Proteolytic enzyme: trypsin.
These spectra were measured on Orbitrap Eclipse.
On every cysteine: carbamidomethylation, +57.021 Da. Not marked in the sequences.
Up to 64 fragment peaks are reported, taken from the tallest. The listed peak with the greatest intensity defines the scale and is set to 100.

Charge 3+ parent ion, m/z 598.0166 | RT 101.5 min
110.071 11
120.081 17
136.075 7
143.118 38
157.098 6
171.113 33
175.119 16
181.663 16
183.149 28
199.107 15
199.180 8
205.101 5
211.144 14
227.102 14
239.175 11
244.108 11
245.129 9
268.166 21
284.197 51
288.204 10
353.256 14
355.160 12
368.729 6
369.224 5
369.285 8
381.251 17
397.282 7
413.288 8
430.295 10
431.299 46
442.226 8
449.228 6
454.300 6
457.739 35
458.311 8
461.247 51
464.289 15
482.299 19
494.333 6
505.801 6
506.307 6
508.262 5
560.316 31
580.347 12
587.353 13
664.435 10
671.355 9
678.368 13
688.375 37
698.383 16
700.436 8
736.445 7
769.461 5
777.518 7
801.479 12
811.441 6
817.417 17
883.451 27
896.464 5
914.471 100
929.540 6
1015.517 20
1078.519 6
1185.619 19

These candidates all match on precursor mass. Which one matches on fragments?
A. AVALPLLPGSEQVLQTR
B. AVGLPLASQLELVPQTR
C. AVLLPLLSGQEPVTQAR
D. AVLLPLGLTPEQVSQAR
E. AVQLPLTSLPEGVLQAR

D, namely AVLLPLGLTPEQVSQAR. The matched b and y ions number 2 for A, 2 for B, 7 for C, 17 for D and 2 for E.

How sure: 99%
Fragment ions: 175.119 -> y1 +R; 461.247 -> y4 +SQA; 560.316 -> y5 +V; 688.375 -> y6 +Q; 817.417 -> y7 +E; 914.471 -> y8 +P; 457.739 -> y8^2; 1015.517 -> y9 +T; 508.262 -> y9^2; 1185.619 -> y11 +GL; 698.383 -> y13^2 +PL; 171.113 -> b2 +AV; 284.197 -> b3 +L; 397.282 -> b4 +L; 494.333 -> b5 +P; 664.435 -> b7 +LG; 777.518 -> b8 +L; 896.464 -> y8-18; 449.228 -> y8-17^2; 143.118 -> a2; 369.285 -> a4; 183.149 -> internal LP-28; 199.107 -> internal TP; 211.144 -> internal LP; 227.102 -> internal PE; 268.166 -> internal PLG; 355.160 -> internal PEQ; 381.251 -> internal LPLG; 482.299 -> internal PLGLT